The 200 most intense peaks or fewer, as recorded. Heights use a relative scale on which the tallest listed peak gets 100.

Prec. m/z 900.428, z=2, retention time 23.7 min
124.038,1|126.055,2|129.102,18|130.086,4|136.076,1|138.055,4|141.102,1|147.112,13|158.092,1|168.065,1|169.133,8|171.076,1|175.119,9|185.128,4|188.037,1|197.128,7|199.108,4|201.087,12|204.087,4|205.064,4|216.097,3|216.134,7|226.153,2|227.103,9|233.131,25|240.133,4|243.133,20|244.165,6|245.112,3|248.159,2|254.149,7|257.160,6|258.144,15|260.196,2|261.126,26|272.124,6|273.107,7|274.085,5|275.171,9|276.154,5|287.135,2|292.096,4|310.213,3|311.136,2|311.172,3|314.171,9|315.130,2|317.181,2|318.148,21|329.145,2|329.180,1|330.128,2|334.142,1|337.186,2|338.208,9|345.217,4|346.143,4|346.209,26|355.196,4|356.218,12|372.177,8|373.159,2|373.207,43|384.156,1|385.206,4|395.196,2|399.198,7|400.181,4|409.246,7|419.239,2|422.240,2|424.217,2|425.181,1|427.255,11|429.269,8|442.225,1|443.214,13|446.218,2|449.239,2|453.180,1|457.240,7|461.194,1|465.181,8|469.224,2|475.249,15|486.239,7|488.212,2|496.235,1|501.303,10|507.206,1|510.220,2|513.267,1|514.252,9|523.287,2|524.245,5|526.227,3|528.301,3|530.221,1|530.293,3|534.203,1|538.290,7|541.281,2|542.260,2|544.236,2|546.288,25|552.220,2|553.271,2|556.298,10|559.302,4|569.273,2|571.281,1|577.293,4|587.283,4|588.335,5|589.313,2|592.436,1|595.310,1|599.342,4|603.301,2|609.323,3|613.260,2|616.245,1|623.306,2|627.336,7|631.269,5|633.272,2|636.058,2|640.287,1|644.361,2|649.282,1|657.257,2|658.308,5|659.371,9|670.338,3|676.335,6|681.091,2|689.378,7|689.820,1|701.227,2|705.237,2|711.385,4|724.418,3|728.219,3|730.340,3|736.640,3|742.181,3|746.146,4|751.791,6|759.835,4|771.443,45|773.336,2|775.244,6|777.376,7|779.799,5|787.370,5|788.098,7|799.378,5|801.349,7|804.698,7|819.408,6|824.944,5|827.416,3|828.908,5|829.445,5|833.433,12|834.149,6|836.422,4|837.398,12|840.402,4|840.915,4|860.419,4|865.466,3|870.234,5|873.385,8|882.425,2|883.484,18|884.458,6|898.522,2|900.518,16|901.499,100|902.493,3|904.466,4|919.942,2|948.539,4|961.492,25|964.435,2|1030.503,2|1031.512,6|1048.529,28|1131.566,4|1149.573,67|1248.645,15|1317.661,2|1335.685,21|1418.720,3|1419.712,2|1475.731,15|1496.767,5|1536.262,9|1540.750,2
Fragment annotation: 147.112 [y1], 276.154 [y2], 373.207 [y3], 501.303 [y4], 588.335 [y5], 689.378 [y6], 833.433 [y8], 904.466 [y9], 961.492 [y10], 1048.529 [y11], 1149.573 [y12], 1248.645 [y13], 1335.685 [y14], 261.126 [b2], 318.148 [b3], 465.181 [b4], 552.220 [b5], 129.102 [y1-18], 130.086 [y1-17], 258.144 [y2-18], 355.196 [y3-18], 1030.503 [y11-18], 1131.566 [y12-18], 1317.661 [y14-18], 1475.731 [y16-64], 197.128 [b2-64], 254.149 [b3-64], 534.203 [b5-18], 587.283 [b6-64], 633.272 [b6-18], 233.131 [a2], 216.097 [int(SGA)], 274.085 [int(GM[Oxidation]S-18)], 292.096 [int(GM[Oxidation]S)], 317.181 [int(TSK)], 334.142 [int(M[Oxidation]SV)], 442.225 [int(SKPE)]
Proposed peptide: M[Oxidation]LGM[Oxidation]SVTSGAGSTSKPEK (prob. 99%)
Molecular formula: C72H126N20O29S2; Protein: LLGL domain-containing protein (A0A5K4FD99)

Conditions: Species: Schistosoma mansoni. Sample details: material: male head; time: adult, 45 days after mouse infection; sex: male. The enzyme used for digestion was trypsin.